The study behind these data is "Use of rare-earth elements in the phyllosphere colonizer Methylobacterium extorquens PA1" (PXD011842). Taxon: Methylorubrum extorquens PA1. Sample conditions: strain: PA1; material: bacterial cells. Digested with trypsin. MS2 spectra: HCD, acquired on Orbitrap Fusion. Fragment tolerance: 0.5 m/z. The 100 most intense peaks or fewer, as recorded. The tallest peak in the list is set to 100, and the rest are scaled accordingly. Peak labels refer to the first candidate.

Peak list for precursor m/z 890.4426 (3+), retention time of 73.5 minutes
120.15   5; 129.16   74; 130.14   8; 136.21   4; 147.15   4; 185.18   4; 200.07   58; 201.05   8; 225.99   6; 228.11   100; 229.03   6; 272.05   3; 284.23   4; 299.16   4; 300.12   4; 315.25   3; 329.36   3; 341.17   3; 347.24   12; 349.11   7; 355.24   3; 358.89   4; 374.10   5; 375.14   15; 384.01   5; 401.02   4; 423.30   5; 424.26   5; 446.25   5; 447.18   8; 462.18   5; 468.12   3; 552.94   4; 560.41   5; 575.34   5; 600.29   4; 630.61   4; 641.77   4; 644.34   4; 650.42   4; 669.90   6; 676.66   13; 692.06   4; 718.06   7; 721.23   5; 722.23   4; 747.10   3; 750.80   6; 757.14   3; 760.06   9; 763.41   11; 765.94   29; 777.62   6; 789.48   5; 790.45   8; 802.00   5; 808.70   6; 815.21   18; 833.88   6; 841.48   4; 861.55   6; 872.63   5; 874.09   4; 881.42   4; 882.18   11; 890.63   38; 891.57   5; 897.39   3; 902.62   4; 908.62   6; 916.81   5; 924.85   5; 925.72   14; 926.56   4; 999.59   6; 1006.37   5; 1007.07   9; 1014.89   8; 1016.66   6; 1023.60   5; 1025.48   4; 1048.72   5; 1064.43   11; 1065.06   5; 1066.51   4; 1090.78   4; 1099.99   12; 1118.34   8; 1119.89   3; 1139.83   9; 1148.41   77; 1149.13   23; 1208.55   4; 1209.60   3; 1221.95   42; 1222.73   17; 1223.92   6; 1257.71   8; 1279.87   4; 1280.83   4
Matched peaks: 147.15 y1 +K, 347.24 y3 +TV, 446.25 y4 +V, 1023.60 y9, 1208.55 y11 +GK, 1064.43 y19++, 1099.99 y20++ +A, 1148.41 y21++ +P, 765.94 y21+++, 1221.95 y22++ +F, 228.11 b2 +(+57.02)-VA, 375.14 b3 +F, 760.06 b14++, 881.42 b16++ +KD, 200.07 a2, 129.16 a1 or y1-H2O, 120.15 F immonium, 1209.60 y11 M+1
First choice: (+57.02)-VAFPADYQAEQLAGKDAEFDVTVK
Confidence: moderate, 70%
Lower-ranked matches: anything else (very low, 30%)
Precursor neutral mass: 2668.306 Da